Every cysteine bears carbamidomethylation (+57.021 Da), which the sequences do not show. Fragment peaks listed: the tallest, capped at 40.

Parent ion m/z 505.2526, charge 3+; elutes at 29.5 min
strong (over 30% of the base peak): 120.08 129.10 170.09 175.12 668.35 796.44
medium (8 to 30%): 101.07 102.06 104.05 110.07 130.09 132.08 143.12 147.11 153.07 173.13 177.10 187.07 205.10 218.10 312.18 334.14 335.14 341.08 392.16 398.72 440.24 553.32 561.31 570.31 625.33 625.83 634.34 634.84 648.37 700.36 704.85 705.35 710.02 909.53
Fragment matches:
y1	175.12
y2	312.18
y3	440.24
y4	553.32
y5	668.35
y6	796.44
y6++	398.72
y7	909.53
y9++	570.31
y10++	634.84
y11++	700.36
y9-H2O++	561.31
y10-H2O++	625.83
a2	218.10
Q immonium	101.07
E immonium	102.06
M immonium	104.05
H immonium	110.07
Best match: NMEQ[Deamidated]TIKDLQHR, probability 0.95
Modified residues: deamidation on Q4
Chemical formula: C62H104N20O22S
Mass error: +0.3 ppm
Backbone bonds with an ion: 10 of 11
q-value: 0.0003

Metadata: The sample under study is from Homo sapiens. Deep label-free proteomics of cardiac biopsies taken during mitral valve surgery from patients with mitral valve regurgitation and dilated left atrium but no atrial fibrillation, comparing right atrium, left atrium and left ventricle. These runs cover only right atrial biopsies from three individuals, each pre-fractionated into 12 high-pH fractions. The sample: material: right atrium biopsy; clinical group: mitral valve regurgitation; fraction: 1. Proteins were subjected to digestion with trypsin. The instrument was Q Exactive, and the fragmentation method was HCD.